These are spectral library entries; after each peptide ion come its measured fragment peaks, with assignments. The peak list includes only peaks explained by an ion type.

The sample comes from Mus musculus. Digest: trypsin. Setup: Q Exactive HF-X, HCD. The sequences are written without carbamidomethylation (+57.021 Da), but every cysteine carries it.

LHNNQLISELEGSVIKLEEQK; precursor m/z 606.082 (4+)
102.056 (0.09) "E immonium"
110.072 (0.15) "H immonium"
129.102 (0.24) "y1-H2O"
147.113 (0.15) "y1"
251.151 (0.10) "b2"
275.172 (0.10) "y2"
304.151 (0.23) "b5++"
330.166 (0.12) "int(ISE)"
360.691 (0.16) "b6++"
565.823 (0.09) "y10++"
621.342 (0.13) "y11-H2O++"
630.346 (0.25) "y11++"
686.889 (0.25) "y12++"
687.392 (0.26) "y12++ M+1"
703.347 (0.10) "b6-NH3"
720.380 (0.56) "b6"
751.407 (0.11) "y13++"
794.926 (1.00) "y14++"
851.471 (0.23) "y15++"
887.514 (0.13) "y7"
1130.632 (0.14) "y10"
1259.688 (0.09) "y11"
Posterior probability: 99%